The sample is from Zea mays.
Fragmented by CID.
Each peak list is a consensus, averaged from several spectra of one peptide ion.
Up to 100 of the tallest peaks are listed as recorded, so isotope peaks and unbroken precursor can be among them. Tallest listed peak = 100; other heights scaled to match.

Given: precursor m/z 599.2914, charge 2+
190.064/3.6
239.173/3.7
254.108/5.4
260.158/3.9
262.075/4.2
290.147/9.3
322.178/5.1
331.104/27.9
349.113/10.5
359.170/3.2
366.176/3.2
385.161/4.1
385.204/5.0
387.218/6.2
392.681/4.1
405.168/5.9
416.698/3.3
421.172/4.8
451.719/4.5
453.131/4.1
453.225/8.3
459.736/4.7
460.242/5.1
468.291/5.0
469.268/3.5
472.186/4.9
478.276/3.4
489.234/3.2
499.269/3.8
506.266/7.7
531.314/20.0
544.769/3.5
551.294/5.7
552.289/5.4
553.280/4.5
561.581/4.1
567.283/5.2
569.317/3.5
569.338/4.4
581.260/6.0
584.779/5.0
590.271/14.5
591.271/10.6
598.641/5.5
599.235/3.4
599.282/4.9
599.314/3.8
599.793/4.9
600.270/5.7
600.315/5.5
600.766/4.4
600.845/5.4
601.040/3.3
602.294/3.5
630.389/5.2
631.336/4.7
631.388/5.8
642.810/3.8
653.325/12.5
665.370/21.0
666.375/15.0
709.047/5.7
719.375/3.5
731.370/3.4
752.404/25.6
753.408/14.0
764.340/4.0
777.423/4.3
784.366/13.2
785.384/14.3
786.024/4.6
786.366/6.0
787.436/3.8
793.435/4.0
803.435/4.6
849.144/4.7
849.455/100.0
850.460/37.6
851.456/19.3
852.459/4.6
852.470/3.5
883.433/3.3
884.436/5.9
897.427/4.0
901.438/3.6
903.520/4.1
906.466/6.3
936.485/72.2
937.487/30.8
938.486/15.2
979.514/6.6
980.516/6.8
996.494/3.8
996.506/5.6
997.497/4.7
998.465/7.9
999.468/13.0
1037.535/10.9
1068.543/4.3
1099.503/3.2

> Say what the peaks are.
322.178  y2
331.104  b3-H2O
349.113  b3
385.204  internal SPSL
453.225  y3
459.736  y8-H2O++
460.242  y8-NH3++
552.289  y4
590.271  p-H2O++
599.282  p++
599.793  p++ iso1
665.370  y5
666.375  y5 iso1
752.404  y6
753.408  y6 iso1
849.455  y7
850.460  y7 iso1
851.456  y7 iso2
852.459  y7 iso3
852.470  y7 iso3
936.485  y8
937.487  y8 iso1
938.486  y8 iso2
1037.535  y9

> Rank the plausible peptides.
1. C[Carbamidomethyl]TSPSLVMFR: 99%